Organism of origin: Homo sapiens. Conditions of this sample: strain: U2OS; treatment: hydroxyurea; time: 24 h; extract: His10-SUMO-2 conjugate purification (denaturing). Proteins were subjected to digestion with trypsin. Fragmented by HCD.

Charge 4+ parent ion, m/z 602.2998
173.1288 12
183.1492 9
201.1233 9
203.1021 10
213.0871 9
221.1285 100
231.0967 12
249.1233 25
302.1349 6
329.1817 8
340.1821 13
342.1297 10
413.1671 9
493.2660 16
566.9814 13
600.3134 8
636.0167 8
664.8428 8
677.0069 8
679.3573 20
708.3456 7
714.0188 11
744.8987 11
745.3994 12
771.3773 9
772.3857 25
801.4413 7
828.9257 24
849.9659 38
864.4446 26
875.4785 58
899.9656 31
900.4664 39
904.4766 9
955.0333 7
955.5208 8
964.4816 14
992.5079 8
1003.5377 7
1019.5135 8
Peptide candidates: {"TFETEAALNTHMRTHGMAFIK": "fairly confident"}
PTMs: none
Elemental formula: C105H164N30O31S2
From protein: Zinc finger protein 532 (ZNF532, Q9HCE3)
Species: Homo sapiens
Peak assignments: internal ET-CO 203.1021, internal ET-H2O 213.0871, a2 221.1285, internal ET 231.0967, b2 249.1233, internal TEA 302.1349, y16+++ 600.3134, y11++ 664.8428, y18+++ 677.0069, y13++ 772.3857, y14++ 828.9257, y15++ 864.4446, y16++ 899.9656, y16++ isotope 900.4664, y8 904.4766, y17++ 964.4816
Likely interfering peptide: TVQPVPPFYR (2+, m/z 602.33): b2 201.1233, b3 329.1817, y5 679.3573, y7 875.4785, y8 1003.5377